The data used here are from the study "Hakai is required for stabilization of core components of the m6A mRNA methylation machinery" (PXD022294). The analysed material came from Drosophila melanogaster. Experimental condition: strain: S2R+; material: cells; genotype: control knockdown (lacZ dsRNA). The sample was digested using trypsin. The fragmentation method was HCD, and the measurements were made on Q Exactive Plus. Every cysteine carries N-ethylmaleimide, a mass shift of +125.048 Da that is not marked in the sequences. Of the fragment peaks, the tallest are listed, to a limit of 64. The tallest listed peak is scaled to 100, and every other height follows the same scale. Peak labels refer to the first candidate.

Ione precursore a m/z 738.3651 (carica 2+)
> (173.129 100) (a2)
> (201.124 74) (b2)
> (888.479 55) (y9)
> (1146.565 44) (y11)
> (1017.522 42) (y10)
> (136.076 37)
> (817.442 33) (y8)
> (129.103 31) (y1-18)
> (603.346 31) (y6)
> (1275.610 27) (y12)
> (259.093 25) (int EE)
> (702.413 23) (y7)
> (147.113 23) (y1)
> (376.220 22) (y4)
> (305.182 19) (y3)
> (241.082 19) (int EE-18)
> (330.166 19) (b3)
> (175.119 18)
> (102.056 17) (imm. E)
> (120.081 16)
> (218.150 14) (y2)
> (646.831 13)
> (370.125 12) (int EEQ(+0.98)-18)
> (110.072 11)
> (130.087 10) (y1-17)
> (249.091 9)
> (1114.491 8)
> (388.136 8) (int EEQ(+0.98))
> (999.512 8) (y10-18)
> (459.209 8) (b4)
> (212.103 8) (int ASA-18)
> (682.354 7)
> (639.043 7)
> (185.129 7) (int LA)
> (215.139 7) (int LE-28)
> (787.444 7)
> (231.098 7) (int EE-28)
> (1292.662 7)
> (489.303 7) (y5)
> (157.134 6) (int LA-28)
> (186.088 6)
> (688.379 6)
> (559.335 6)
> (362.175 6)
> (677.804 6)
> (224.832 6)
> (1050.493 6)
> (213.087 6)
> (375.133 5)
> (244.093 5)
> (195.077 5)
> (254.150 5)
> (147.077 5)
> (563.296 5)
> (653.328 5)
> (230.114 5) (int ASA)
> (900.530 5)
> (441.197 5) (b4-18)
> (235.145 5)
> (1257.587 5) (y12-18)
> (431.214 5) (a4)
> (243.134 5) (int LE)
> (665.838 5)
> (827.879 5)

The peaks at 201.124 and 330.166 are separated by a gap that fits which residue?
Subtraction gives 129.042, which matches the residue mass of glutamate (E) (129.043).

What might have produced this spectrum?
1. SLEEQ(+0.98)ADVNLASAK, probability 99%

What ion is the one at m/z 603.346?
The signal at m/z 603.346 corresponds to y6, namely the last 6 residues (NLASAK), charge 1+.

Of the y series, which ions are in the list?
y1, y2, y3, y4, y5, y6, y7, y8, y9, y10, y11 and y12.

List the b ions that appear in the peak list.
b2, b3 and b4.

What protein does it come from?
Dynein heavy chain, cytoplasmic (Dhc64C, P37276), residues 3404 to 3417.